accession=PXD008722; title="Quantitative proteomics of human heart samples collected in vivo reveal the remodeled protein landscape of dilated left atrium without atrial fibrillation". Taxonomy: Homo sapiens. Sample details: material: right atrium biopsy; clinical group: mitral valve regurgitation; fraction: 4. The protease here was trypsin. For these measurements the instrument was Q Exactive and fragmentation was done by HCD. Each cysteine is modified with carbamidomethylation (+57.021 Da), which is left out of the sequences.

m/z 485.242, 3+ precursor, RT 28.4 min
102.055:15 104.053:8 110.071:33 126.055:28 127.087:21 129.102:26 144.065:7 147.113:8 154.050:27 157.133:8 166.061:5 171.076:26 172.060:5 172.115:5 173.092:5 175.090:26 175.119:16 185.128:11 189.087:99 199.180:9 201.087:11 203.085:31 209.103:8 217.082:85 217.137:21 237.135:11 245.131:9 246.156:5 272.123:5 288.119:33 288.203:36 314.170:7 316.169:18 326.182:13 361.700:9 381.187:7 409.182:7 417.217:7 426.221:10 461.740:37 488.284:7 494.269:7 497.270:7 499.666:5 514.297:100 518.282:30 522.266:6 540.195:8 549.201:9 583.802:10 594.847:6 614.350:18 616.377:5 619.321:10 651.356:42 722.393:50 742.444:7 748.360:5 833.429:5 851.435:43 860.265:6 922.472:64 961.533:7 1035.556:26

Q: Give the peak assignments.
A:
175.119,y1+ +R
288.203,y2+ +I
514.297,y4+ +PE
651.356,y5+ +H
326.182,y5++
722.393,y6+ +A
361.700,y6++
851.435,y7+ +E
426.221,y7++
922.472,y8+ +A
461.740,y8++
1035.556,y9+ +L
518.282,y9++
583.802,y10++ +M
619.321,y11++ +A
217.082,b2+ +SE
288.119,b3+ +A
497.270,y4-NH3+
833.429,y7-H2O+
417.217,y7-H2O++
189.087,a2+
157.133,LA-CO internal
173.092,EA-CO internal
175.090,AM-CO internal
185.128,LA internal
201.087,EA internal
203.085,AM internal
209.103,AH internal
217.137,ML-CO internal
245.131,ML internal
272.123,AEA internal
314.170,LAE internal
316.169,AML internal
409.182,AEAH internal
102.055,immonium E
104.053,immonium M
110.071,immonium H

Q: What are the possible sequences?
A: SEAMLAEAHPEIR
Confidence in the match: 99%

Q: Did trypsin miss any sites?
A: No site was missed.